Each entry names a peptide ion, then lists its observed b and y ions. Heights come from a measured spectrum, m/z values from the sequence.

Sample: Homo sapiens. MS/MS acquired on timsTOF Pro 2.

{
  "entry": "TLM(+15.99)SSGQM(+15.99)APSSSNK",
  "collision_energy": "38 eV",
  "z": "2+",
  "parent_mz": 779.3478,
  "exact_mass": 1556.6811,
  "masses": [619.305, 690.342, 721.319, 939.391, 965.436, 1022.457, 1109.489],
  "heights": [66, 100, 64, 99, 74, 77, 84],
  "label": ["y6+", "y7+", "b7+", "b9+", "y9+", "y10+", "y11+"]
}

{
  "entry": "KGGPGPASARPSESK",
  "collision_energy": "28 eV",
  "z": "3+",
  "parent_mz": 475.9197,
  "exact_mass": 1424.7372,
  "masses": [440.243, 515.270, 543.781, 547.272, 565.309, 592.307, 596.807, 620.818, 649.328, 774.410, 861.442, 932.480, 1029.532, 1086.554],
  "heights": [51, 56, 100, 33, 48, 37, 55, 82, 64, 34, 30, 34, 28, 19],
  "label": ["b10++", "y10++", "y11++", "y5+", "b7+", "y12++", "b13++", "y13++", "y14++", "y7+", "y8+", "y9+", "y10+", "y11+"]
}

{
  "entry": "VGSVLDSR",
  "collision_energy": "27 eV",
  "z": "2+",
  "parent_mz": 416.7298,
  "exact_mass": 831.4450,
  "masses": [262.151, 377.178, 490.262, 589.330, 658.341, 676.362, 733.384],
  "heights": [27, 28, 35, 36, 26, 54, 100],
  "label": ["y2+", "y3+", "y4+", "y5+", "b7+", "y6+", "y7+"]
}

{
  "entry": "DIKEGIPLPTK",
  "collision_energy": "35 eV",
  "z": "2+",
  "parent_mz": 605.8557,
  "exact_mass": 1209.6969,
  "masses": [345.213, 486.256, 555.350, 656.361, 725.456, 753.414, 854.498, 866.498, 982.593],
  "heights": [51, 59, 33, 84, 100, 37, 65, 71, 41],
  "label": ["y3+", "b4+", "y5+", "b6+", "y7+", "b7+", "y8+", "b8+", "y9+"]
}

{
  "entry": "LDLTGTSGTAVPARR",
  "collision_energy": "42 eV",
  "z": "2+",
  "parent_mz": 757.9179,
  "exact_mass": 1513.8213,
  "masses": [229.118, 499.310, 601.319, 669.415, 770.463, 914.517, 1016.526, 1340.717],
  "heights": [100, 70, 40, 59, 81, 14, 38, 70],
  "label": ["b2+", "y4+", "b6+", "y6+", "y7+", "y9+", "b11+", "b14+"]
}

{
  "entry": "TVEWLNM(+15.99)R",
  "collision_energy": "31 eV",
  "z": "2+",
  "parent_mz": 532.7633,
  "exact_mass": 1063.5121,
  "masses": [330.166, 436.197, 549.281, 735.361, 864.403],
  "heights": [78, 55, 90, 83, 100],
  "label": ["b3+", "y3+", "y4+", "y5+", "y6+"]
}